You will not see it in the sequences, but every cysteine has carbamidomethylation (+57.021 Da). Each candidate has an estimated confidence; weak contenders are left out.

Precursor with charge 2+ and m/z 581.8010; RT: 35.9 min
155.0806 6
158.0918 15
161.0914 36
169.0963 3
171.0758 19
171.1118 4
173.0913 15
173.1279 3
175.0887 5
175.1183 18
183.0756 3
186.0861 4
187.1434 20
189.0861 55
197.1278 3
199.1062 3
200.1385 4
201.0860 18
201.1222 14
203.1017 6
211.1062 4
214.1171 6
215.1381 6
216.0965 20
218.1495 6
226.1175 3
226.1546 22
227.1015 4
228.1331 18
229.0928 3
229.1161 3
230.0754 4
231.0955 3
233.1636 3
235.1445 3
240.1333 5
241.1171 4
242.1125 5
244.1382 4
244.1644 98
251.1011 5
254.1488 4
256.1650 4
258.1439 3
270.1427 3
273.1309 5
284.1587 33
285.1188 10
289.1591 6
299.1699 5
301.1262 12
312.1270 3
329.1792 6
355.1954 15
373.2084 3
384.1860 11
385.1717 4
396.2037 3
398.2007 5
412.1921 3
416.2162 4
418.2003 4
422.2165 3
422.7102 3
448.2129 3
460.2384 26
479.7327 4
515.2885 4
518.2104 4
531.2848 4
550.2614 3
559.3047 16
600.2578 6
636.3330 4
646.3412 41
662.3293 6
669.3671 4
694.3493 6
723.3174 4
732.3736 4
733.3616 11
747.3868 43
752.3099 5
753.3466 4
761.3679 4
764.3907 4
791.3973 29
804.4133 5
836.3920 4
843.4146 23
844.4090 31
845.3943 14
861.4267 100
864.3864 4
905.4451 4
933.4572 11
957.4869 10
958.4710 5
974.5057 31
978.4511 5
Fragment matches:
mz,ion
244.1644,y2
373.2084,y3
460.2384,y4
559.3047,y5
646.3412,y6
747.3868,y7
861.4267,y8
974.5057,y9
189.0861,b2
416.2162,b4
226.1546,y2-H2O
355.1954,y3-H2O
843.4146,y8-H2O
844.4090,y8-NH3
422.2165,y8-H2O++
422.7102,y8-NH3++
957.4869,y9-NH3
171.0758,b2-H2O
284.1587,b3-H2O
398.2007,b4-H2O
161.0914,a2
187.1434,int. TI-CO
197.1278,int. TI-H2O
199.1062,int. EP-CO
200.1385,int. IN-CO
215.1381,int. TI
216.0965,int. NT
227.1015,int. EP
228.1331,int. IN
329.1792,int. TIN
Candidate sequences: {"STINTSVSEPK": 0.99}
Modifications: none
Chemical formula: C48H83N13O20
Precursor error: -0.2 ppm
Matched intensity: 62%
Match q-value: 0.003
Residues whose order the peaks leave open: S1-T2, P10-K11

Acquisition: Digestion of the proteins employed trypsin. Instrument used: Q Exactive.